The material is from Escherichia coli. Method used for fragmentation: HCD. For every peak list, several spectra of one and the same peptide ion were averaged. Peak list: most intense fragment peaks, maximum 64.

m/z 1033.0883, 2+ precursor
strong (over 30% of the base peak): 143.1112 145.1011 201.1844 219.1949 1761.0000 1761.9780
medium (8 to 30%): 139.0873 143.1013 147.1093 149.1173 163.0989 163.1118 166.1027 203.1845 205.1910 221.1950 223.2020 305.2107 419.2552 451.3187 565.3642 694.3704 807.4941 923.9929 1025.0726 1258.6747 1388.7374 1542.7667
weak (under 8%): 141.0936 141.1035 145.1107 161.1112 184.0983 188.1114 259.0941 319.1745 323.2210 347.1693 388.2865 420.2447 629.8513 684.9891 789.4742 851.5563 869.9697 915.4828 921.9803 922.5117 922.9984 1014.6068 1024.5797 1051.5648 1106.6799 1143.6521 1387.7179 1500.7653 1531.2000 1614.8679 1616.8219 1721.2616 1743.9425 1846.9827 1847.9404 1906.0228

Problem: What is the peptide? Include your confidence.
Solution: (itraq8)-NK(itraq8)YEDEINK(itraq8) - secure, 99%

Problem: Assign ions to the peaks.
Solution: 305.21 = cleaved tag, 419.26 = b1, 451.32 = y1, 565.36 = y2, 629.85 = b5(2+), 694.37 = b6(2+), 789.47 = y4-H2O, 807.49 = y4, 851.56 = b2, 922.51 = y5, 1014.61 = b3, 1024.58 = precursor-NH3(2+), 1025.07 = precursor-NH3(2+) M+1, 1051.56 = y6, 1143.65 = b4, 1258.67 = b5, 1387.72 = b6, 1500.77 = b7, 1614.87 = b8